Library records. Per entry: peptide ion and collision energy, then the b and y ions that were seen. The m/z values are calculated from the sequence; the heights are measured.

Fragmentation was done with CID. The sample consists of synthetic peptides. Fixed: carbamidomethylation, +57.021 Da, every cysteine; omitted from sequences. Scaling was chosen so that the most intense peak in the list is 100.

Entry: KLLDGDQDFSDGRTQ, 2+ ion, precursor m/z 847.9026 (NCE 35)
355.270	6	b3
404.225	2	y3
443.219	2	b8++
461.247	55	y4
463.204	1	y8++
470.297	43	b4
527.319	2	b5
576.274	10	y5
642.346	29	b6
646.294	2	b12++
663.306	19	y6
670.771	2	y12++
724.344	12	b13++
727.313	5	y13++
770.404	5	b7
774.868	50	b14++
783.855	12	y14++
810.374	61	y7
885.431	35	b8
925.401	17	y8
1032.500	8	b9
1053.460	39	y9
1119.532	5	b10
1168.487	6	y10
1225.508	100	y11
1234.559	46	b11
1291.580	1	b12
1340.535	23	y12
1453.619	19	y13
1548.729	3	b14
1566.703	7	y14

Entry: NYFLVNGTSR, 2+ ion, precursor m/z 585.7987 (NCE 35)
262.151	7	y2
278.114	27	b2
363.199	3	y3
420.220	17	y4
425.182	46	b3
447.246	7	y8++
528.777	3	y9++
534.263	51	y5
538.266	34	b4
633.331	59	y6
637.334	27	b5
746.416	55	y7
751.377	10	b6
808.399	2	b7
893.484	100	y8
909.446	5	b8
996.479	2	b9

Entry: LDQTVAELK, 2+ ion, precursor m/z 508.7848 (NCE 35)
147.113	3	y1
229.118	42	b2
260.197	39	y2
357.177	29	b3
389.239	26	y3
394.729	65	y7++
452.243	6	y8++
458.225	18	b4
460.277	89	y4
557.293	26	b5
559.345	48	y5
628.330	11	b6
660.393	87	y6
757.373	16	b7
788.451	100	y7
870.457	10	b8
903.478	27	y8

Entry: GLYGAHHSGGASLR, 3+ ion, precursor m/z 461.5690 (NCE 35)
171.113	3	b2
334.176	1	b3
392.707	4	y8++
412.196	2	b8++
496.755	5	y10++
503.294	2	y5
525.265	41	y11++
560.315	3	y6
606.797	100	y12++
647.347	4	y7
784.406	2	y8

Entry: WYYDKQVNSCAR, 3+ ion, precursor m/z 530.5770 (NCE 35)
246.156	1	y2
247.113	1	y4++
304.134	8	y5++
350.150	11	b2
353.669	1	y6++
406.187	3	y3
481.745	4	y8++
492.235	3	b7++
493.219	10	y4
513.213	5	b3
539.259	8	y9++
607.262	18	y5
620.791	100	y10++
702.322	20	y11++
706.330	3	y6
756.335	1	b5
834.389	1	y7
884.394	1	b6

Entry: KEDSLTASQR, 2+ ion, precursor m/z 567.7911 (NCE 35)
175.119	6	y1
258.145	10	b2
303.178	11	y2
338.193	3	y6++
373.172	29	b3
390.210	17	y3
460.204	8	b4
461.247	35	y4
503.744	3	y9++
562.294	62	y5
674.336	6	b6
675.378	21	y6
745.373	11	b7
762.410	76	y7
832.405	3	b8
877.437	89	y8
960.463	6	b9
1006.480	100	y9

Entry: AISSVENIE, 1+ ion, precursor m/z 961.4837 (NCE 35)
458.261	2	b5
504.230	4	y4
587.304	5	b6
603.298	1	y5
690.330	1	y6
701.346	12	b7
777.362	6	y7
814.430	100	b8

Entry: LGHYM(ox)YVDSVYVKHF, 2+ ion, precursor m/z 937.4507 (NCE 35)
303.145	38	y2
308.172	6	b3
431.240	18	y3
471.235	12	b4
530.309	12	y4
618.270	12	b5
672.800	3	b11++
693.372	29	y5
781.334	15	b6
783.869	9	y12++
792.440	6	y6
852.398	100	y13++
854.911	12	b14++
879.472	68	y7
880.402	74	b7
994.499	24	y8
995.429	76	b8
1082.461	6	b9
1093.568	15	y9
1181.530	24	b10
1256.631	21	y10
1344.593	21	b11
1403.666	18	y11
1443.661	47	b12
1566.730	12	y12
1571.756	26	b13

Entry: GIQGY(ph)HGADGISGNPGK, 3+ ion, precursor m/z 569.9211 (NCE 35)
171.113	5	b2
280.145	3	y6++
299.171	8	b3
301.187	5	y3
336.687	2	y7++
356.193	1	b4
365.198	1	y8++
415.230	2	y4
422.712	3	y9++
432.674	6	b8++
472.251	29	y5
486.741	1	y11++
490.187	17	b9++
518.698	16	b10++
555.270	3	y12++
559.283	89	y6
618.756	21	b12++
647.267	2	b13++
672.367	5	y7
676.785	5	y13++
704.288	9	b14++
705.296	100	y14++
729.389	12	y8
736.281	3	b6
752.814	6	b15++
769.325	46	y15++
781.325	2	b16++
793.303	2	b7
844.416	7	y9
864.340	4	b8
979.367	2	b9
1036.388	6	b10

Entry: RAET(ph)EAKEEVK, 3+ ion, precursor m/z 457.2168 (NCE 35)
147.113	6	y1
228.146	10	b2
246.181	84	y2
316.684	4	y5++
352.203	100	y6++
357.188	16	b3
369.645	3	b6++
375.224	3	y3
416.724	13	y7++
433.692	6	b7++
498.213	6	b8++
504.266	24	y4
507.231	2	y8++
538.202	5	b4
562.735	98	b9++
571.753	3	y9++
607.271	4	y10++
612.269	10	b10++
632.361	4	y5
667.245	6	b5
738.282	11	b6
866.377	1	b7

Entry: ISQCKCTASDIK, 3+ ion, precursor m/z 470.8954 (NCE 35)
147.113	3	y1
201.123	11	b2
260.197	50	y2
309.157	1	b5++
317.674	2	y6++
329.182	3	b3
375.224	5	y3
389.173	5	b6++
397.689	6	y7++
439.697	7	b7++
461.737	21	y8++
462.256	31	y4
489.213	5	b4
518.731	2	b9++
533.293	13	y5
541.752	21	y9++
576.245	100	b10++
605.781	50	y10++
617.308	3	b5
632.787	5	b11++
634.341	8	y6
649.297	94	y11++
777.338	2	b6
794.371	2	y7

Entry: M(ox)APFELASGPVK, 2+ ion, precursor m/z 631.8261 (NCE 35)
219.080	15	b2
316.133	1	b3
343.234	2	y3
400.255	9	y4
463.201	2	b4
487.287	12	y5
522.790	64	y10++
558.325	11	y6
592.244	7	b5
671.409	11	y7
705.328	5	b6
776.365	6	b7
800.451	6	y8
863.397	4	b8
947.520	3	y9
1044.572	100	y10
1115.609	2	y11
1116.539	5	b11

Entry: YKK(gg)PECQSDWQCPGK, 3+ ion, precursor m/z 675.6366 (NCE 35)
204.134	5	y2
292.166	14	b2
295.142	3	y5++
301.187	38	y3
316.182	3	b4++
380.703	7	b5++
388.181	6	y6++
445.695	7	y7++
461.218	63	y4
489.211	12	y8++
524.748	46	b7++
534.303	31	b3
553.240	18	y9++
568.264	45	b8++
589.276	40	y5
625.777	76	b9++
631.356	58	b4
633.255	47	y10++
697.777	3	y11++
718.817	35	b10++
746.303	62	y12++
760.399	29	b5
775.356	56	y6
782.846	49	b11++
862.861	100	b12++
867.372	34	y13++
890.383	55	y7
911.388	8	b13++
920.429	13	b6
931.420	17	y14++
939.898	15	b14++
977.415	39	y8
1048.488	6	b7
1105.473	7	y9
1135.520	2	b8
1250.547	3	b9